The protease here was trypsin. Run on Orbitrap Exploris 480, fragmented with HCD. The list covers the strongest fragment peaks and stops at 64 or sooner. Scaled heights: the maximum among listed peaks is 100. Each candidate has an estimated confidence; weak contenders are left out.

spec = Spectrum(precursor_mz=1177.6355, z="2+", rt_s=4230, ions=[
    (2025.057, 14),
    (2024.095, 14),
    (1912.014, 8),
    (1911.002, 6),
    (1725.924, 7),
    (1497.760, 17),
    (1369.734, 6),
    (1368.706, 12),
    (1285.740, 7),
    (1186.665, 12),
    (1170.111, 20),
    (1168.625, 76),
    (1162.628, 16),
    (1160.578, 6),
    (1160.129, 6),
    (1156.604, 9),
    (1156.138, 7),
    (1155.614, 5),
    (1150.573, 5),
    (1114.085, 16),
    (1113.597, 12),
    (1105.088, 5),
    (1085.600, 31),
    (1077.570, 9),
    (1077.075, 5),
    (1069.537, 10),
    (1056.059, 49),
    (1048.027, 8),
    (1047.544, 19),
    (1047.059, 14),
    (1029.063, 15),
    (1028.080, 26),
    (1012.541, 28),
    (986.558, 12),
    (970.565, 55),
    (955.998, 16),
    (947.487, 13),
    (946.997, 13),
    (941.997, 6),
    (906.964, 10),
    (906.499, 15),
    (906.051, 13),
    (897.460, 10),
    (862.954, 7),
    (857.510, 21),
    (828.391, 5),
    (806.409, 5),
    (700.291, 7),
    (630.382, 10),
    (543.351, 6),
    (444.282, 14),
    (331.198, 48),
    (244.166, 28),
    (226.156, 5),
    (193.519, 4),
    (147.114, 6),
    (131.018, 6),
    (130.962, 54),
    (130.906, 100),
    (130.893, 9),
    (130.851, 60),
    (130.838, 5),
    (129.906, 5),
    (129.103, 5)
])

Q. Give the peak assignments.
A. 147.114: y1 | 244.166: y2 | 331.198: y3 | 444.282: y4 | 543.351: y5 | 630.382: y6 | 857.510: y9 | 986.558: y10 | 1186.665: y12 | 1285.740: y13 | 906.051: y17²⁺ | 970.565: y18²⁺ | 1028.080: y19²⁺ | 700.291: b6 | 828.391: b7 | 1069.537: b9 | 1368.706: b12 | 1497.760: b13 | 806.409: b15²⁺ | 862.954: b16²⁺ | 1911.002: b18 | 955.998: b18²⁺ | 2024.095: b19 | 1012.541: b19²⁺ | 1056.059: b20²⁺ | 129.103: y1-H2O | 226.156: y2-H2O | 1077.075: y20-NH3²⁺ | 1150.573: b10-H2O | 897.460: b17-H2O²⁺ | 946.997: b18-H2O²⁺ | 947.487: b18-NH3²⁺ | 1047.059: b20-H2O²⁺ | 1047.544: b20-NH3²⁺ | 1168.625: precursor-H2O²⁺ | 1077.570: y20-NH3²⁺+i | 1912.014: b18+i

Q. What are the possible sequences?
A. SPDDERKQIVTVEGGLSVISPK
Confidence in the match: 99%
Runners-up: none

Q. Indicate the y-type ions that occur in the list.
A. y1, y2, y3, y4, y5, y6, y9, y10, y12, y13, y17, y18 and y19.

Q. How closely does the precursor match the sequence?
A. Using the theoretical m/z of 1177.6317, one obtains an error of +3.2 ppm.

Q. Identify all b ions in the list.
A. b6, b7, b9, b12, b13, b15, b16, b18, b19 and b20.

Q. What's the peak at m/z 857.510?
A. For m/z 857.510, the assignment is y9: the last 9 residues (GGLSVISPK), charge 1+.